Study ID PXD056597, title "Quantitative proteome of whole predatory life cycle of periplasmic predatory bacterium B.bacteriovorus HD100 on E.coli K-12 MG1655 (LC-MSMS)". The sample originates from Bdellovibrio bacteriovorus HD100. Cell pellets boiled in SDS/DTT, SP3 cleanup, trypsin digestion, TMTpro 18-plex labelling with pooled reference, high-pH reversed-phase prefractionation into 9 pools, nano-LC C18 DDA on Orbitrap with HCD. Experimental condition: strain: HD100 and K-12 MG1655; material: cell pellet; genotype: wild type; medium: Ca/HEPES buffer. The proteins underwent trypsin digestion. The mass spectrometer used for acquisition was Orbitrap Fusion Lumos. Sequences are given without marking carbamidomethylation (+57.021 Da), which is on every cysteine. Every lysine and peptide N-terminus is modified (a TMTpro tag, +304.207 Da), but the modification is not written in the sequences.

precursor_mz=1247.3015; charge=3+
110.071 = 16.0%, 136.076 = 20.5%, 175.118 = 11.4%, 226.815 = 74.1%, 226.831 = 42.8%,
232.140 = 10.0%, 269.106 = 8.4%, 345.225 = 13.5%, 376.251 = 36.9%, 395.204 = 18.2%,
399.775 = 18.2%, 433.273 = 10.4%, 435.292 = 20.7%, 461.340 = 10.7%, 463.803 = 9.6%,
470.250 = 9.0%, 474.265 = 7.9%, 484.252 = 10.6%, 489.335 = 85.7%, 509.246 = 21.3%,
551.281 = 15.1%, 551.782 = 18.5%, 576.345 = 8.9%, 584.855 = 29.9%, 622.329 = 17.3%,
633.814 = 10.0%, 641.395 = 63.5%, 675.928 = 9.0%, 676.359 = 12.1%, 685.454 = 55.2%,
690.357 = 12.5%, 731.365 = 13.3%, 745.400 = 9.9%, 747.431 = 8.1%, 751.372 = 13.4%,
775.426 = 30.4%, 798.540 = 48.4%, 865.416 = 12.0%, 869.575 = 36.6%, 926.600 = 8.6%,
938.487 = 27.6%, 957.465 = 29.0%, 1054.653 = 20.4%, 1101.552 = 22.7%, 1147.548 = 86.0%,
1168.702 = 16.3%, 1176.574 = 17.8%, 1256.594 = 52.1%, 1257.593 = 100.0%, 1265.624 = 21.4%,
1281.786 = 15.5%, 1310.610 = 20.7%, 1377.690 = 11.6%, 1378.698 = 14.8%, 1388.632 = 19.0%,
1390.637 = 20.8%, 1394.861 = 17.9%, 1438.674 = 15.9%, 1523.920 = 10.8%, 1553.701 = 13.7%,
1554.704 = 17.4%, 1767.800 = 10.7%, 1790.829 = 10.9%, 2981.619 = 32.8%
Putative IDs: {"AIPVIAGQNLIEQGTYDVDQYPNANELNYGR": "high"}
Modifications: only the fixed ones | Formula: C159[13C]7H256N42[15N]2O54 | Theoretical neutral mass: 3738.8814 Da | Error: +0.3 ppm | Explained intensity: 43% | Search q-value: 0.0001 | Protein's organism: Bdellovibrio bacteriovorus | Precursor neutral mass: 3738.883 Da | Residues the ladder does not order: P3-V4, Q13-Y16, D17-V18, P22-A24
Ions assigned: 175.118 y1, 232.140 y2, 395.204 y3, 509.246 y4, 622.329 y5, 751.372 y6, 865.416 y7, 1147.548 y10, 1310.610 y11, 1438.674 y12, 1553.701 y13, 1767.800 y15, 376.251 b1, 489.335 b2, 685.454 b4, 798.540 b5, 869.575 b6, 926.600 b7, 1054.653 b8, 1168.702 b9, 1281.786 b10, 1394.861 b11, 1523.920 b12, 461.340 a2, 136.076 immonium Y, 1554.704 y13 isotope
Probable second peptide in the scan: QENVYYYITTLNENYHMPAMPEGAEEGIR, charge 3, m/z 1246.26; its peaks: 345.225 y3, 474.265 y4, 676.359 b3, 731.365 y7, 775.426 b4, 938.487 b5, 957.465 y9, 1101.552 b6, 1256.594 y12